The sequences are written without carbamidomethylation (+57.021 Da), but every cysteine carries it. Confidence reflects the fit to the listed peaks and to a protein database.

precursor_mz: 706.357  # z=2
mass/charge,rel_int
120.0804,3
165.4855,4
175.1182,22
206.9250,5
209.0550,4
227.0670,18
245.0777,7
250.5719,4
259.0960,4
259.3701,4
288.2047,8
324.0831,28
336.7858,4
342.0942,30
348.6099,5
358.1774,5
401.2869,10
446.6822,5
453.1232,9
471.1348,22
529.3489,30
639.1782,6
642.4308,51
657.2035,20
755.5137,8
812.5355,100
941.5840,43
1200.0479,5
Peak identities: 175.1182 (y1), 209.0550 (b2-H2O), 227.0670 (b2), 245.0777 (internal DE), 288.2047 (y2), 324.0831 (b3-H2O), 342.0942 (b3), 401.2869 (y3), 453.1232 (b4-H2O), 471.1348 (b4), 529.3489 (y4), 639.1782 (b6-H2O), 642.4308 (y5), 657.2035 (b6), 755.5137 (y6), 812.5355 (y7), 941.5840 (y8)
Best hit: EN(-nh3)DEEGLLQILR - likely, 75%; other - long shot, 25%
Measured neutral mass: 1410.699 Da

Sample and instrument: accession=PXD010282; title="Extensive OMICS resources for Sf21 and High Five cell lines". Organisms in this study: Spodoptera frugiperda and Trichoplusia ni. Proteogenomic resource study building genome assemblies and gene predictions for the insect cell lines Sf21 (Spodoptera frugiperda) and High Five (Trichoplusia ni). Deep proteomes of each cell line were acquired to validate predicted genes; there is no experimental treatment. Sample conditions: strain: High Five; material: cells; extract: tryptic peptides, high pH reversed-phase prefractionated; method: MaxQuant Andromeda peak list, HCD FTMS. Digestion protease: trypsin. Peaks come from MaxQuant's processed lists, in which most multiply charged fragments are given as 1+.